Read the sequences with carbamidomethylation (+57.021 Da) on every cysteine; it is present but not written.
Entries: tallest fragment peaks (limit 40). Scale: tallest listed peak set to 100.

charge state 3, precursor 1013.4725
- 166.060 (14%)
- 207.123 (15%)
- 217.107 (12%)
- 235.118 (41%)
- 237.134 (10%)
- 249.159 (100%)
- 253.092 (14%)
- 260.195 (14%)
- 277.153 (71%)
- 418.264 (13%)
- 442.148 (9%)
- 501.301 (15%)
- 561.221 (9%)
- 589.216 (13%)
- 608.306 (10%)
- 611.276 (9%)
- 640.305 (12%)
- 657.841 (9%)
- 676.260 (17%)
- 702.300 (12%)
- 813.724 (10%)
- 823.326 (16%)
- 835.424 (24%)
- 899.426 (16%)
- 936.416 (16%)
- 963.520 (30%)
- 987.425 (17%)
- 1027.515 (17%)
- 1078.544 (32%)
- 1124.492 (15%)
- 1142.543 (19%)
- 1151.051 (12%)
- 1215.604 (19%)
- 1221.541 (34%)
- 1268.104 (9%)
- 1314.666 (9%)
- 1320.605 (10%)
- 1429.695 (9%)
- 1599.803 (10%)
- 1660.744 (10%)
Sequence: IYYPHGCSHFLGLDVHDKGNYM[Oxidation]GTLK [fairly confident, 90%]
Mods: oxidation on M22 | Formula: C137H200N36O39S2 | Backbone bonds with an ion: 8 of 25 | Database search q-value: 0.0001 | Taxon: Flavobacterium johnsoniae
Annotated peaks:
- 166.060 (14%) ?
- 207.123 (15%) ?
- 217.107 (12%) ?
- 235.118 (41%) ?
- 237.134 (10%) ?
- 249.159 (100%) a2
- 253.092 (14%) ?
- 260.195 (14%) y2
- 277.153 (71%) b2
- 418.264 (13%) y4
- 442.148 (9%) int. HGCS
- 501.301 (15%) y5-CH4SO
- 561.221 (9%) ?
- 589.216 (13%) ?
- 608.306 (10%) y11-CH4SO++
- 611.276 (9%) ?
- 640.305 (12%) y11++
- 657.841 (9%) ?
- 676.260 (17%) int. PHGCSH
- 702.300 (12%) ?
- 813.724 (10%) ?
- 823.326 (16%) ?
- 835.424 (24%) y8-CH4SO
- 899.426 (16%) y8
- 936.416 (16%) ?
- 963.520 (30%) y9-CH4SO
- 987.425 (17%) ?
- 1027.515 (17%) y9
- 1078.544 (32%) y10-CH4SO
- 1124.492 (15%) ?
- 1142.543 (19%) y10
- 1151.051 (12%) ?
- 1215.604 (19%) y11-CH4SO
- 1221.541 (34%) ?
- 1268.104 (9%) ?
- 1314.666 (9%) y12-CH4SO
- 1320.605 (10%) ?
- 1429.695 (9%) y13-CH4SO
- 1599.803 (10%) y15-CH4SO
- 1660.744 (10%) b14

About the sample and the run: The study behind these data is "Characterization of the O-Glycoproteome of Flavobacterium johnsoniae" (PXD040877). organism=Flavobacterium johnsoniae UW101. Recorded for this sample: strain: UW101; material: soluble fraction; extract: SDS-PAGE gel bands, trypsin digest. The proteins were cleaved with trypsin. Spectrometer: Orbitrap Fusion Lumos.